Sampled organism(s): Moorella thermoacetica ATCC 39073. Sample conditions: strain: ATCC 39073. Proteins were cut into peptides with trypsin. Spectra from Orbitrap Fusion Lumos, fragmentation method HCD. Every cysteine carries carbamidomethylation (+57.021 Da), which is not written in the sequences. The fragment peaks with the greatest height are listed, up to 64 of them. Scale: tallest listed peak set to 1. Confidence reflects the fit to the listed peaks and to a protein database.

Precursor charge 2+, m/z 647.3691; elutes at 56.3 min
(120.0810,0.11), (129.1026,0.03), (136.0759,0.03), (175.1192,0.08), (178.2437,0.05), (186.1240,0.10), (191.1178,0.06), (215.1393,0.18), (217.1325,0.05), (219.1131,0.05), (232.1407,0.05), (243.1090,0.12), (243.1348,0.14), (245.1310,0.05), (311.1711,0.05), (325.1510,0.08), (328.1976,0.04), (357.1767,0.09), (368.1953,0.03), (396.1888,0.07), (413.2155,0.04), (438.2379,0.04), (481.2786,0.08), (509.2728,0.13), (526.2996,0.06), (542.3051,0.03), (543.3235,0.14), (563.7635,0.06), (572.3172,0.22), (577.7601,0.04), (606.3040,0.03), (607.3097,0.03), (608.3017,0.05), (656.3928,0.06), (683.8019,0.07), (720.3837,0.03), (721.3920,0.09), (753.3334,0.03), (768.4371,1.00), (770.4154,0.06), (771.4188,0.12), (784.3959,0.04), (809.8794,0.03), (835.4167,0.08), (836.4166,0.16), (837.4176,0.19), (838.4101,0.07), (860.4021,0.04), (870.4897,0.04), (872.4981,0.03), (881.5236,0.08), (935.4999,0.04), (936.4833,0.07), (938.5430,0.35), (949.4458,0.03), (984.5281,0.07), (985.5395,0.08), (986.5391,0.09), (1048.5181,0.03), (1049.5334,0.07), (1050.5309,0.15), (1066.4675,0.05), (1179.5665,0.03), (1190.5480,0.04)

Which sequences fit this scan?
AGNLGLPQPSLAR (confidence 0.99)

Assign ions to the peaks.
175.12 = y1; 243.11 = b3; 396.19 = b5-NH3; 413.22 = b5; 509.27 = b6-NH3; 526.30 = b6; 543.32 = y5; 768.44 = y7; 881.52 = y8; 935.50 = b10; 938.54 = y9

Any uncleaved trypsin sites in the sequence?
No site was missed.

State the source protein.
Radical SAM (Moth_0831, Q2RK91), residues 431 to 443; number of other genes with the same peptide: 1.